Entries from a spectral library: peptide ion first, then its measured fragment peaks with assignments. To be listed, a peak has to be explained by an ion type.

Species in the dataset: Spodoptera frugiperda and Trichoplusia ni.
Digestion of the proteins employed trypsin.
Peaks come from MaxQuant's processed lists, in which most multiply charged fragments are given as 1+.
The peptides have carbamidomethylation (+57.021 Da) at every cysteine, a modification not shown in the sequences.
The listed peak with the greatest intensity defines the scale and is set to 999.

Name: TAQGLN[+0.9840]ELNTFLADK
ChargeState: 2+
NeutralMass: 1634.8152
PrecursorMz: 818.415
productMz: [1463.736, 1446.716, 1445.730, 1335.681, 1317.661, 1278.659, 1165.574, 1148.552, 1147.566, 1050.547, 1032.537, 921.506, 808.420, 791.393, 694.379, 593.332, 476.250, 471.257, 453.246, 446.262, 443.262, 363.167, 358.171, 341.143, 340.162, 333.177, 301.151, 299.172, 262.140, 257.125, 245.077, 217.082, 200.103, 186.088, 173.092, 147.113, 145.097, 129.103]
int: [26, 95, 175, 563, 63, 209, 999, 79, 40, 245, 46, 374, 240, 44, 149, 151, 44, 28, 45, 172, 64, 24, 173, 24, 48, 212, 70, 77, 121, 46, 52, 36, 53, 97, 137, 57, 186, 26]
ion: ["y13", "y13-NH3", "y13-H2O", "y12", "y12-H2O", "y11", "y10", "y10-NH3", "y10-H2O", "y9", "y9-H2O", "y8", "y7", "y7-NH3", "y6", "y5", "int. LNTF", "b5", "b5-H2O", "y4", "a5", "int. NTF", "b4", "b4-NH3", "b4-H2O", "y3", "b3", "int. QGL", "y2", "int. AQG", "int. N[+0.9840]E", "int. N[+0.9840]E-CO", "int. AQ", "int. QG", "b2", "y1", "a2", "y1-H2O"]
Match probability: 99%

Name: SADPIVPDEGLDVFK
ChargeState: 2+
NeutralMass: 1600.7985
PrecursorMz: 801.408
productMz: [1455.679, 1328.689, 1231.652, 1118.574, 1019.506, 1001.488, 807.420, 678.382, 627.262, 583.314, 510.253, 508.278, 484.240, 456.246, 371.157, 326.171, 310.213, 294.181, 274.100, 213.087, 211.144, 183.149, 159.076, 147.113, 131.081, 130.086, 129.103, 120.081]
int: [29, 27, 16, 167, 999, 13, 54, 36, 124, 72, 13, 35, 114, 45, 110, 69, 82, 34, 52, 30, 217, 181, 42, 43, 13, 13, 55, 77]
ion: ["b14", "y12", "y11", "y10", "y9", "y9-H2O", "y7", "y6", "int. PDEGLD", "b6", "y9^2", "y4", "b5", "a5", "b4", "int. DPI", "int. PIV", "y2", "b3", "int. DP", "int. PI", "int. PI-CO", "b2", "y1", "a2", "y1-NH3", "y1-H2O", "imm. F"]
Match probability: 99%

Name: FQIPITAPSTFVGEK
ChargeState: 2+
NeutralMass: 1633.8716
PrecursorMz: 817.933
productMz: [1359.753, 1246.667, 1036.529, 936.500, 935.489, 864.452, 680.372, 389.220, 383.229, 333.178, 312.193, 276.135, 259.108, 211.144, 183.149, 129.102, 120.081]
int: [28, 999, 277, 68, 58, 330, 17, 75, 24, 17, 29, 797, 93, 57, 79, 11, 123]
ion: ["b13", "y12", "y10", "y9 iso1", "y9", "y8", "y6", "b3", "int. PITA", "y3", "int. PIT", "b2", "b2-NH3", "int. IP", "int. IP-CO", "y1-H2O", "imm. F"]
Match probability: 90%

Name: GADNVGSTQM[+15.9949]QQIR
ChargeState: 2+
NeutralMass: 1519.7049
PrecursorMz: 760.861
productMz: [1163.589, 1064.518, 1046.496, 1007.484, 1000.518, 943.496, 920.458, 856.465, 819.425, 755.421, 691.365, 544.322, 457.205, 440.181, 429.207, 416.262, 358.134, 341.111, 329.145, 288.203, 244.093, 175.119, 129.066]
int: [50, 804, 21, 116, 999, 193, 77, 65, 203, 82, 42, 28, 73, 109, 95, 52, 96, 49, 23, 52, 71, 138, 48]
ion: ["y10", "y9", "y9-H2O", "y8", "y9-CH4SO", "y8-CH4SO", "y7", "y7-CH4SO", "y6", "y6-CH4SO", "y5", "y4", "b5", "b5-NH3", "a5", "y3", "b4", "b4-NH3", "int. DNV", "y2", "b3", "y1", "b2"]
Match probability: 99%